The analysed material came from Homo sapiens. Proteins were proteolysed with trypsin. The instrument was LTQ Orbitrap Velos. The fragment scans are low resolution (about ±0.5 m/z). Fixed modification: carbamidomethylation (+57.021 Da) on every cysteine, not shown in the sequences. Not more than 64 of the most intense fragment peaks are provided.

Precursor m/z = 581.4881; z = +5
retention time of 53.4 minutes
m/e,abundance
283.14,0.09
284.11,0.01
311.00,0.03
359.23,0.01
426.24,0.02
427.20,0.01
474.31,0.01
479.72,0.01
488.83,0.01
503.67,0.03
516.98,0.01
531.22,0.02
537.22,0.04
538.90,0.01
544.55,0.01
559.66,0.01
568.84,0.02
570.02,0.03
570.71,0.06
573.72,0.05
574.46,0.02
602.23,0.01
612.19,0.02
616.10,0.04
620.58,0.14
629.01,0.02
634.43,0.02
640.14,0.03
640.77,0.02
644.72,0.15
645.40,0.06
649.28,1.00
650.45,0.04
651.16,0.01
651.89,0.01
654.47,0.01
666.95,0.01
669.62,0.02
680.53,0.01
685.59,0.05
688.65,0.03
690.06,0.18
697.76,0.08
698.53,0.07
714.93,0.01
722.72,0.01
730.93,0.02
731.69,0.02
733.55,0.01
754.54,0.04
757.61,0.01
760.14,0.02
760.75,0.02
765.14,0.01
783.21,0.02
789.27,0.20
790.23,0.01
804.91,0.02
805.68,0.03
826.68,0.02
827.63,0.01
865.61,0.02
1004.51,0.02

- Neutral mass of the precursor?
  By the relation M = (m/z − 1.00728) × 5, M is 2902.404 Da.

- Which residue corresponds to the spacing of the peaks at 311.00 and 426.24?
  Observed difference: 115.24. Matching residue: aspartate (D). Residue mass: 115.03.

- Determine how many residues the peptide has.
  Number of residues: 24.

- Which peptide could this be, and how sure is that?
  FYDLSSKYYQTIGNHASYYKDALR, near certain, 99%

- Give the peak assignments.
  283.14 is a2; 311.00 is b2; 426.24 is b3; 697.76 is y12^2; 789.27 is y20^3

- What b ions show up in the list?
  b2 and b3.